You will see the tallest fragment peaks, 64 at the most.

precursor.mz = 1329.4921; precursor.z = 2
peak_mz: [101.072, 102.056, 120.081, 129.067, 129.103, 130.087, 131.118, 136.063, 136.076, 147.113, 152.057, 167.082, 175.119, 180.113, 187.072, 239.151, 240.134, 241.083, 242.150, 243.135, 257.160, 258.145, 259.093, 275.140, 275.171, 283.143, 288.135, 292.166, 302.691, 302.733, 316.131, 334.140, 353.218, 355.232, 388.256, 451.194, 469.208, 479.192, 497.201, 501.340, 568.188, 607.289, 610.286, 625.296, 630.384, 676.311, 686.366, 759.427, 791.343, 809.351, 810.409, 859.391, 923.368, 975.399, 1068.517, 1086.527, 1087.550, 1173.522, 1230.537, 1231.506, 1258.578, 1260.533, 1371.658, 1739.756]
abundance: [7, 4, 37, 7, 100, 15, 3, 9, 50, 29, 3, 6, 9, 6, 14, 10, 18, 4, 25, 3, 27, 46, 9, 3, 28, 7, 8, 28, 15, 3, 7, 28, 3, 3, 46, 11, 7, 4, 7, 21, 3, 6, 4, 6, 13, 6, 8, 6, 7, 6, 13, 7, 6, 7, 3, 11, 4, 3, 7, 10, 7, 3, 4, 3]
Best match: EGFYKS[Phospho]DS[Phospho]DLGDES[Phospho]EEEILQK
Posterior probability: 99%
Elemental formula: C103H159N24O52P3
Theoretical neutral mass: 2656.9748 Da
Precursor mass error: -1.9 ppm
Bond coverage: 10 of 20
Precursor neutral mass: 2656.970 Da
Identified fragments: 101.072 Q immonium; 102.056 a1; 120.081 F immonium; 129.103 y1-18; 130.087 y1-17; 136.076 Y immonium; 147.113 y1; 187.072 b2; 241.083 internal EE-18; 242.150 internal LQ; 243.135 internal EI; 257.160 y2-18; 258.145 y2-17; 259.093 internal EE; 275.171 y2; 292.166 internal YK; 316.131 b3-18; 334.140 b3; 355.232 internal ILQ; 388.256 y3; 469.208 a4; 479.192 b4-18; 497.201 b4; 501.340 y4; 607.289 b5-18; 625.296 b5; 630.384 y5; 759.427 y6; 809.351 b7-98; 1086.527 y9-98; 1258.578 y11-98; 1371.658 y12-98

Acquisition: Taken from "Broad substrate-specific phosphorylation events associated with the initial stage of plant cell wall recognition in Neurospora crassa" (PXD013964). This one is from Neurospora crassa. The study asks how Neurospora crassa changes protein phosphorylation in the first minutes after sensing plant cell wall-related sugars. Sucrose-grown wild-type mycelium was starved briefly, then shifted for 2 min to D-galacturonic acid plus L-rhamnose, D-glucose, D-xylose, cellobiose or glucomannodextrins, or kept for 1 h without carbon, with 4 biological replicates. Global proteome and IMAC-enriched phosphoproteome were measured label-free. MS used: Q Exactive.